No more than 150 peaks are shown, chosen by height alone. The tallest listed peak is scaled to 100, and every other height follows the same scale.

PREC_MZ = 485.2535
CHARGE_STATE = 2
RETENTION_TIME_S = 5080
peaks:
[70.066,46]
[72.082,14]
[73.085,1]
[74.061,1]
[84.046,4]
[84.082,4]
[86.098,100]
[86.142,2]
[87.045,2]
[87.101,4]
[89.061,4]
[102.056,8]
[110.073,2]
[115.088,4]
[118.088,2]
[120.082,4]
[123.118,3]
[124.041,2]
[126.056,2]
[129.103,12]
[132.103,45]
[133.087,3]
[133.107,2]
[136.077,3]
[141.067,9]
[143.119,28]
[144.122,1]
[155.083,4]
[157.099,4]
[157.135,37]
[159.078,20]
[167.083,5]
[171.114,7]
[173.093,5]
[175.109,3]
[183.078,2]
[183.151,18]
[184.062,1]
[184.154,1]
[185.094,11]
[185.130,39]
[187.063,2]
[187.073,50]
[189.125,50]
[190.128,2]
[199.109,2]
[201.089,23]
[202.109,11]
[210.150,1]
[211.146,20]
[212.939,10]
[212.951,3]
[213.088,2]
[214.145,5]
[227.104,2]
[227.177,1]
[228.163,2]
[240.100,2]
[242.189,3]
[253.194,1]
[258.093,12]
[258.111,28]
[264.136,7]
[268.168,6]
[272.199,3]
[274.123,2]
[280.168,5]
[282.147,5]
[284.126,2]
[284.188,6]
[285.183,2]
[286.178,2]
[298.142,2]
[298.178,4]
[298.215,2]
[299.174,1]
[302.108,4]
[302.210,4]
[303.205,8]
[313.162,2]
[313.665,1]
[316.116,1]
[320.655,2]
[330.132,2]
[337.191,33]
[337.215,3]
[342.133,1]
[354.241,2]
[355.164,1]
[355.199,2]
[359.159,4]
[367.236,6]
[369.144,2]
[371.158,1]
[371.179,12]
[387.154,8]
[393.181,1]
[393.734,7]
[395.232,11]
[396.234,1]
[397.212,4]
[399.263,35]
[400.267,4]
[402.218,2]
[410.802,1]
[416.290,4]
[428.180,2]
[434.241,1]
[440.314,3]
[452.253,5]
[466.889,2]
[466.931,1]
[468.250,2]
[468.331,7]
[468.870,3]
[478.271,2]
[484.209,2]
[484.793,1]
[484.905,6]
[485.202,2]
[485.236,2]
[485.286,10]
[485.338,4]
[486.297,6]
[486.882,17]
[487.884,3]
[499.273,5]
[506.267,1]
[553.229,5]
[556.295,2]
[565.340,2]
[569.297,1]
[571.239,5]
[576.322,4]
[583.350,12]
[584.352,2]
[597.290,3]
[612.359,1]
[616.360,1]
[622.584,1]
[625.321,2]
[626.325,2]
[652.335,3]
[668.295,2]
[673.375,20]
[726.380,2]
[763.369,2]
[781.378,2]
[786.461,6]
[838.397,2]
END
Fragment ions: 86.098 -> L/I immonium | 189.125 -> y2 | 187.073 -> b2 | 70.066 -> P immonium | 132.103 -> y1 | 399.263 -> y4 | 258.111 -> b3 | 201.089 -> internal EA | 211.146 -> internal PL | 159.078 -> a2 | 183.151 -> internal PL-CO | 583.350 -> y6 | 395.232 -> internal PSPL | 185.094 -> internal PS | 387.154 -> b4 | 102.056 -> E immonium | 171.114 -> y2-H2O | 264.136 -> internal PSP-H2O | 268.168 -> internal PLG | 280.168 -> internal SPL-H2O | 553.229 -> b6-H2O | 173.093 -> internal EA-CO | 571.239 -> b6 | 282.147 -> internal PSP | 167.083 -> internal PS-H2O | 452.253 -> internal PSPLG | 400.267 -> y4 iso1 | 157.099 -> internal PS-CO | 298.178 -> internal SPL | 359.159 -> a4 | 302.210 -> y3 | 84.046 -> E-H2O immonium | 87.101 -> L/I immonium iso1 | 190.128 -> y2 iso1 | 584.352 -> y6 iso1 | 183.078 -> internal EA-H2O | 298.142 -> internal AEP | 369.144 -> b4-H2O | 565.340 -> y6-H2O | 240.100 -> b3-H2O | 227.104 -> internal EP | 763.369 -> b8-H2O | 781.378 -> b8 | 668.295 -> b7 | 199.109 -> internal EP-CO | 133.107 -> y1 iso1 | 838.397 -> b9 | 355.199 -> internal SPLG | 330.132 -> internal EAE | 396.234 -> internal PSPL iso1 | 184.154 -> internal PL-CO iso1
Peptide: GEAEPSPLGL (confidence 99%)
Chemical formula: C42H68N10O16
Calculated mass: 968.4815 Da
Matched intensity: 55%
Source protein: Choline kinase alpha (CHKA, P35790)
Residues the ladder does not order: G1-E2, P5-S6

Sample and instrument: The sample derives from Homo sapiens. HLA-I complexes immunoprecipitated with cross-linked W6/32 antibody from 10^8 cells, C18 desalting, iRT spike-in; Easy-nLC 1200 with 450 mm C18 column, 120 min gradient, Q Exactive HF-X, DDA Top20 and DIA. Protease: none. Ions fragmented via HCD.